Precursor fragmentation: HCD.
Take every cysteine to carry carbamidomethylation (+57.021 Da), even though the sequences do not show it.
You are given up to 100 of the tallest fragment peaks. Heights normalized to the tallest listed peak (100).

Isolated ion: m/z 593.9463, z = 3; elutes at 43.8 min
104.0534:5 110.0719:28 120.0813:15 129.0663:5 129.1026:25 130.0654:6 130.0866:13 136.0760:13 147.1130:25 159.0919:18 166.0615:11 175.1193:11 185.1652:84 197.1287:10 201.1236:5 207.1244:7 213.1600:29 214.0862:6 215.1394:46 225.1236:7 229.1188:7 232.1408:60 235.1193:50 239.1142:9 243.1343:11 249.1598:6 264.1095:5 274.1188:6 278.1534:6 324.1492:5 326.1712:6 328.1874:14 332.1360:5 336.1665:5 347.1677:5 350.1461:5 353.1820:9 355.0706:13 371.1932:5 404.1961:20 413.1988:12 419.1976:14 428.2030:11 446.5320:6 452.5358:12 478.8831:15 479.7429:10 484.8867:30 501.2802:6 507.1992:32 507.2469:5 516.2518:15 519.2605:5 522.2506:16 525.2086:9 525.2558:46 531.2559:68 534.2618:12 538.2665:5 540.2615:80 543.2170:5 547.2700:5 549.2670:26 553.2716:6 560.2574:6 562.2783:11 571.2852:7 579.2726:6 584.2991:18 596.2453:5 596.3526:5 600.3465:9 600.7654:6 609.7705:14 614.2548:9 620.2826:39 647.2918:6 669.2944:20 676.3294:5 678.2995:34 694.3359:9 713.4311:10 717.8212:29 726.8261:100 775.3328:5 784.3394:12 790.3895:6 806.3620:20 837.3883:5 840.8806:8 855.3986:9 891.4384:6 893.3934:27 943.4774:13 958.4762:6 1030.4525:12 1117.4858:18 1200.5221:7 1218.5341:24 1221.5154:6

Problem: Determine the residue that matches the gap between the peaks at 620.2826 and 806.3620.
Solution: The residue mass of tryptophan (W) is 186.0793, which matches the gap of 186.0794.

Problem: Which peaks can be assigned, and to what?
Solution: y1 175.1193, y2 232.1408, y3 347.1677, y4 507.1992, y5 620.2826, y6 806.3620, y7 893.3934, y8 1030.4525, y9 1117.4858, y10 1218.5341, y10^2 609.7705, y11^2 678.2995, y12^2 726.8261, y12^3 484.8867, y13^2 784.3394, y14^2 840.8806, b2 213.1600, b3 328.1874, y10-H2O 1200.5221, y10-H2O^2 600.7654, y11-H2O^2 669.2944, y12-H2O^2 717.8212, y13-H2O^2 775.3328, a2 185.1652, int LD-CO 201.1236, int PH-CO 207.1244, int LD 229.1188, int PH 235.1193, int HT 239.1142, int SW 274.1188, int LDP 326.1712, int PHT 336.1665, int DPH 350.1461, int PHTSH 560.2574, int PHTSHS 647.2918, Imm-H 110.0719, Imm-W 159.0919

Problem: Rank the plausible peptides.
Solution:
1. VLDPHTSHSWLCDGR: high